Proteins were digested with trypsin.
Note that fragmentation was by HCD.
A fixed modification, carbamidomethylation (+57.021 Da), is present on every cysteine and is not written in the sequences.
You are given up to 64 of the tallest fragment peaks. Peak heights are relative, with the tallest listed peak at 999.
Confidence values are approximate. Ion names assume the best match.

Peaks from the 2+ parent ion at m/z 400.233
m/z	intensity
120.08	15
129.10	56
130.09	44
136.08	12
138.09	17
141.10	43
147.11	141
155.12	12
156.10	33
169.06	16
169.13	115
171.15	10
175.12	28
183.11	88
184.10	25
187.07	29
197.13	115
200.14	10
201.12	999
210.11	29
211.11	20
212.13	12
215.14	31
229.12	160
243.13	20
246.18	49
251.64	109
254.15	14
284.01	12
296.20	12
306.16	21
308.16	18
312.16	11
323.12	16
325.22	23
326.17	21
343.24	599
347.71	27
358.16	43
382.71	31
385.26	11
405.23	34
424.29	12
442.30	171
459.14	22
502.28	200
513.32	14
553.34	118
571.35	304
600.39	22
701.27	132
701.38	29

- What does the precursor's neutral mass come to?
  798.451 Da; that is (m/z − 1.00728) times 2.

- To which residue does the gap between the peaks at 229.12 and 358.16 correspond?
  The two peaks differ by 129.04; this matches glutamate (E), residue mass 129.04.

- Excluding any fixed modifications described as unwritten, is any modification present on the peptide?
  Yes, the peptide is modified: deamidation on N1.

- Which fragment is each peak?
  147.11: y1 | 246.18: y2 | 343.24: y3 | 442.30: y4 | 571.35: y5 | 229.12: b2 | 358.16: b3 | 129.10: y1-H2O | 130.09: y1-NH3 | 325.22: y3-H2O | 424.29: y4-H2O | 553.34: y5-H2O | 211.11: b2-H2O | 201.12: a2 | 169.13: internal-VP-CO | 197.13: internal-VP | 215.14: internal-LE-CO | 243.13: internal-LE | 296.20: internal-VPV | 308.16: internal-EVP-H2O | 326.17: internal-EVP

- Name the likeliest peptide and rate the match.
  N(deam)LEVPVK, probability 0.99

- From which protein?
  Polypeptide N-acetylgalactosaminyltransferase 13 (GALNT13, Q8IUC8), residues 172 to 178.